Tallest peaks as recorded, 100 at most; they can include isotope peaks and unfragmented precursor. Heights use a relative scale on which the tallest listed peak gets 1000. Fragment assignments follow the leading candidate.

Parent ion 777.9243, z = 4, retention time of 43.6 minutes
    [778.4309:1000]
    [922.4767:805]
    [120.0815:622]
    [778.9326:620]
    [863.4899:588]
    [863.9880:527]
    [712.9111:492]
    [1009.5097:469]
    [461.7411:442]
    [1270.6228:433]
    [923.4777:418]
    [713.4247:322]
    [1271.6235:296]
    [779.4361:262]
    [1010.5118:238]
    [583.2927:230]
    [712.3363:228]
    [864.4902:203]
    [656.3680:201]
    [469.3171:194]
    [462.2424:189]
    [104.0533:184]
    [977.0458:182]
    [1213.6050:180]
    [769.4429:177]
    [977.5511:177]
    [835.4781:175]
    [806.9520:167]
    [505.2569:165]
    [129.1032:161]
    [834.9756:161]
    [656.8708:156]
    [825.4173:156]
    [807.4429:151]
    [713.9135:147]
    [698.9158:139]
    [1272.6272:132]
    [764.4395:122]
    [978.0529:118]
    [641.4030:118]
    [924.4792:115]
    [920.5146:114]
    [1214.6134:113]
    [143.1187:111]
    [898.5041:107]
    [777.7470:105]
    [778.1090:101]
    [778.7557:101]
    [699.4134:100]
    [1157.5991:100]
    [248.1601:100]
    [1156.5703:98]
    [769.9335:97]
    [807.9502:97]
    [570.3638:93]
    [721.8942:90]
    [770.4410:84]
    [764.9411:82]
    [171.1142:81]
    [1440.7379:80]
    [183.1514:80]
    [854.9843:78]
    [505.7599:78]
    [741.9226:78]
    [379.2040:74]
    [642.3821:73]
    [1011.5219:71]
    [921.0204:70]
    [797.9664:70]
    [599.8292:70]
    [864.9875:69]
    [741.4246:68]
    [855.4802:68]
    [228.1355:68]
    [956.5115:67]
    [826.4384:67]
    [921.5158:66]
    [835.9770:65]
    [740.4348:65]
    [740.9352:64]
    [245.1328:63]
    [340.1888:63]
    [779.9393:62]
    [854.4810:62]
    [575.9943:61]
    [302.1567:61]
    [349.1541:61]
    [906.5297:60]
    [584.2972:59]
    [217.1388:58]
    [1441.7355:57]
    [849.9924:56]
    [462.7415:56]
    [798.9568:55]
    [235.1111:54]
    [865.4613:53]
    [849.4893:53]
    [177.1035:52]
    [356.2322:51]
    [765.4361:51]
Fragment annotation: 248.1601 y2+ +TK, 379.2040 y3+ +M, 583.2927 y5+ +GF, 712.3363 y6+ +E, 825.4173 y7+ +L, 922.4767 y8+ +P, 461.7411 y8++, 1009.5097 y9+ +S, 505.2569 y9++, 1156.5703 y10+ +F, 1213.6050 y11+ +G, 1270.6228 y12+ +G, 1440.7379 y14+ +GI, 356.2322 b3+ +KVQ, 469.3171 b4+ +I, 570.3638 b5+ +T, 641.4030 b6+ +A, 898.5041 b8+ +QE, 599.8292 b11++ +KGD, 656.3680 b12++ +L, 712.9111 b13++ +I, 834.9756 b15++ +MI, 863.4899 b16++ +G, 575.9943 b16+++, 977.0458 b19++ +IGG, 129.1032 y1-H2O+, 854.4810 b16-H2O++, 854.9843 b16-NH3++, 143.1187 internal IG-CO, 171.1142 internal IG, 217.1388 internal IM-CO, 228.1355 internal VQ, 235.1111 internal FS, 245.1328 internal IM, 302.1567 internal MIG, 340.1888 internal PLE, 349.1541 internal GGFS, 104.0533 immonium M, 120.0815 immonium F, 462.2424 y8++ iso1, 462.7415 y8++ iso2, 505.7599 y9++ iso1, 584.2972 y5+ iso1, 656.8708 b12++ iso1, 835.4781 b15++ iso1, 835.9770 b15++ iso2, 855.4802 b16-NH3++ iso1, 863.9880 b16++ iso1, 864.4902 b16++ iso2, 864.9875 b16++ iso3, 923.4777 y8+ iso1, 924.4792 y8+ iso2, 977.5511 b19++ iso1, 978.0529 b19++ iso2, 1010.5118 y9+ iso1, 1011.5219 y9+ iso2, 1214.6134 y11+ iso1, 1271.6235 y12+ iso1, 1272.6272 y12+ iso2, 1441.7355 y14+ iso1
Best candidate: KVQITAQEKGDLIMIGIGGFSPLEGFMTK 0.99
Modified residues: none
Explained intensity: 67%
Bonds covered: 20 of 28
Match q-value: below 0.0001
Source protein: sulfate adenylyltransferase (sat, A0A4P6HMC6)
Protein positions: 35-63
Measured neutral mass: 3107.668 Da

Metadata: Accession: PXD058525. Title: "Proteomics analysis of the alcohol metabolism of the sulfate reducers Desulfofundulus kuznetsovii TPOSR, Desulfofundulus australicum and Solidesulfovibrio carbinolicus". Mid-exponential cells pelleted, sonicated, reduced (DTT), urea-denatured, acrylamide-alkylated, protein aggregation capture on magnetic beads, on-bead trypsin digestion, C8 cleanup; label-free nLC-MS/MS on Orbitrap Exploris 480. The protease used was trypsin. Spectra were recorded on Orbitrap Exploris 480 using HCD fragmentation.